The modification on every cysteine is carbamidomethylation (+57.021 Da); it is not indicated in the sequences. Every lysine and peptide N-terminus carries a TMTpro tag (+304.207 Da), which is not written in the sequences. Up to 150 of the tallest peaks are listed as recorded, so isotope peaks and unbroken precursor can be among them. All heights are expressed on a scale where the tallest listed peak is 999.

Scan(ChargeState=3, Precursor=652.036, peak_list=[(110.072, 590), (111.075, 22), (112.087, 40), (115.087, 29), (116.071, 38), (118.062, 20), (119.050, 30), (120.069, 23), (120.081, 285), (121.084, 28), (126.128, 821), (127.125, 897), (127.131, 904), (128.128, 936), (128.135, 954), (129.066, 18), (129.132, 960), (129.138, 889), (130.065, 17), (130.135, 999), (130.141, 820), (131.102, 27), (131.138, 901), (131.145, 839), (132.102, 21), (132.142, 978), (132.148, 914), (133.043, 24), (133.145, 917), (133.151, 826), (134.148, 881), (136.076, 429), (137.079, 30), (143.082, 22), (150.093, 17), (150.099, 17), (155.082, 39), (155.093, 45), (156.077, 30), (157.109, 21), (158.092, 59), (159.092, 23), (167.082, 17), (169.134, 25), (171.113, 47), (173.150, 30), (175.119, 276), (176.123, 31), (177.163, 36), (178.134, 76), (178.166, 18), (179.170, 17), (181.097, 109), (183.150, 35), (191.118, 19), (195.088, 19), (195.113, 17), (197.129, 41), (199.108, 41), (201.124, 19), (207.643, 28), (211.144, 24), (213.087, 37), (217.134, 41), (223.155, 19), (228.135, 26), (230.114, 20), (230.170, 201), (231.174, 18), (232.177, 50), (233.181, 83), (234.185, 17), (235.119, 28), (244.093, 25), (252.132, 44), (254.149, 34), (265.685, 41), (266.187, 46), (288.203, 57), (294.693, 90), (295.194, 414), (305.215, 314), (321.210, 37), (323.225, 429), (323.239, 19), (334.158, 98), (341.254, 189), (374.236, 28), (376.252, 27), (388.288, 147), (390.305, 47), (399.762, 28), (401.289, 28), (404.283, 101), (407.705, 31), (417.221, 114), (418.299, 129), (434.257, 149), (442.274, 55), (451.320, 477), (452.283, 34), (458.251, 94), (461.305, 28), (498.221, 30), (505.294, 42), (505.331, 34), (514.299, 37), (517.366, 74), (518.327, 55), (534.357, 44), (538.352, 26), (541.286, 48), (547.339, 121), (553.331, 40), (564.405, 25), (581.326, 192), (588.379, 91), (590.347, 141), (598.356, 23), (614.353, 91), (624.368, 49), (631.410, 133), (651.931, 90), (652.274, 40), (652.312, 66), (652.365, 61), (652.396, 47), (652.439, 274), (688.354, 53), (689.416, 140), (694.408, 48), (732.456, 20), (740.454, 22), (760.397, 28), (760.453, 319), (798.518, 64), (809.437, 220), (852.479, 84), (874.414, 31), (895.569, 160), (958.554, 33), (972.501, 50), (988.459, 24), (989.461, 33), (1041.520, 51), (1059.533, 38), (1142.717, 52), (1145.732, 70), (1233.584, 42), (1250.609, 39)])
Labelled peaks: 110.072 is immonium H, 111.075 is immonium H iso1, 120.081 is immonium F, 121.084 is immonium F iso1, 126.128 is reporter ion, 127.125 is reporter ion, 127.131 is reporter ion, 128.128 is reporter ion, 128.135 is reporter ion, 129.132 is reporter ion, 129.138 is reporter ion, 130.135 is reporter ion, 130.141 is reporter ion, 131.138 is reporter ion, 131.145 is reporter ion, 132.142 is reporter ion, 132.148 is reporter ion, 133.145 is reporter ion, 133.151 is reporter ion, 134.148 is reporter ion, 136.076 is immonium Y, 137.079 is immonium Y iso1, 294.693 is y2++, 305.215 is cleaved tag, 399.762 is y4++, 434.257 is b1, 451.320 is y1, 547.339 is b2, 588.379 is y2, 694.408 is b3, 798.518 is y4, 809.437 is b4, 895.569 is y5, 972.501 is b5, 1041.520 is b6-H2O, 1059.533 is b6
First choice: ELFDYSPPLHK, 0.99
PTMs: only the fixed ones
Molecular formula: C80[13C]14H142N16[15N]4O24
Calculated monoisotopic mass: 1953.0857 Da
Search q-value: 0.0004
From protein: Bcl-2-associated transcription factor 1 isoform X1 (BCLAF1, A0A9F2KTI3)
Location: 506-516
Order not shown by the fragments: P8-L9

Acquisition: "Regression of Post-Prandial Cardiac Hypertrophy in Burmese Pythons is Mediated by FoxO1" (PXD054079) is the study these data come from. Organism of origin: Python bivittatus. Sample details: material: heart ventricle tissue; mixed: pooled feeding timepoints (TMT multiplex). Protease used: trypsin. The instrument used was Q Exactive HF-X. The software merged each recognised isotope cluster into one peak at charge 1.